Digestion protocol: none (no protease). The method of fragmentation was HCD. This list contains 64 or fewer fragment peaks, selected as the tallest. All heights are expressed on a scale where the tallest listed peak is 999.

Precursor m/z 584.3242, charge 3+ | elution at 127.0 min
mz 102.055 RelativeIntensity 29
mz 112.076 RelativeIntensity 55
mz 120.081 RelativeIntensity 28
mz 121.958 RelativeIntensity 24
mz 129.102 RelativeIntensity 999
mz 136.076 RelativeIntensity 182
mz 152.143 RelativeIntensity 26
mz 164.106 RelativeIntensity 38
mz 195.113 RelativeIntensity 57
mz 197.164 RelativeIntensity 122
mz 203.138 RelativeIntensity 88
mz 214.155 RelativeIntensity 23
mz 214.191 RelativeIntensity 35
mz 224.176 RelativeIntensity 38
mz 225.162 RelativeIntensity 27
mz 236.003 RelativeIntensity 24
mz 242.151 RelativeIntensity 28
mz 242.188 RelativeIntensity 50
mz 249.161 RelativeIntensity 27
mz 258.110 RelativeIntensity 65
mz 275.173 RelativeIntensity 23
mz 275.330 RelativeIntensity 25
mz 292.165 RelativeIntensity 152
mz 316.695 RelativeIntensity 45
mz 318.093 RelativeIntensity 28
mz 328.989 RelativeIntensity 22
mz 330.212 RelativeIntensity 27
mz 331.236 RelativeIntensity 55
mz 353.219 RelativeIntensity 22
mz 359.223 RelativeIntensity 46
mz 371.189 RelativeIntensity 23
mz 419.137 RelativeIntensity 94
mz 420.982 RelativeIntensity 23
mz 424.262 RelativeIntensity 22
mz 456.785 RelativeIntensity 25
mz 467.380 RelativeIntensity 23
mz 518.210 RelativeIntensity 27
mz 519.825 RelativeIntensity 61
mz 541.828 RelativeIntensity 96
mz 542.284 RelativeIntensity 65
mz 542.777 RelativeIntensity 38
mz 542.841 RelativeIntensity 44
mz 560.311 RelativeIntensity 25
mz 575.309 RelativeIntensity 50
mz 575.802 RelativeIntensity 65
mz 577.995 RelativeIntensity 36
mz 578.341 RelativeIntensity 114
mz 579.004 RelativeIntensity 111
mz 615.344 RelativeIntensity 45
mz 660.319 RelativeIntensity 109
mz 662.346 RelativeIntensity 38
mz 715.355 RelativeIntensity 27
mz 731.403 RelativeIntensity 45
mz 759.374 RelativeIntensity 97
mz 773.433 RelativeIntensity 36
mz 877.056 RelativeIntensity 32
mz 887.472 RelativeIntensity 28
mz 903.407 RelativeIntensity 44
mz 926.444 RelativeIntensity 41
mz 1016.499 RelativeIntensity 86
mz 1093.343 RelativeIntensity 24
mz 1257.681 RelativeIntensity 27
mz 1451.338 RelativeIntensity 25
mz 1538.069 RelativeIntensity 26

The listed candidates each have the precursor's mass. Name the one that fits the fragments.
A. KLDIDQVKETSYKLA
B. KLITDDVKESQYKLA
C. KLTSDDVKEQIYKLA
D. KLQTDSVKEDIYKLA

C - KLTSDDVKEQIYKLA. Matching b and y ions: 4 for A, 4 for B, 7 for C and 4 for D.

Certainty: secure, 99%
Interpreted peaks: 102.055 immonium E; 136.076 immonium Y; 203.138 y2; 214.191 a2; 224.176 b2-H2O; 225.162 b2-NH3; 242.188 b2; 331.236 y3; 371.189 b7-H2O++; 660.319 b6; 759.374 b7; 887.472 b8; 1257.681 b11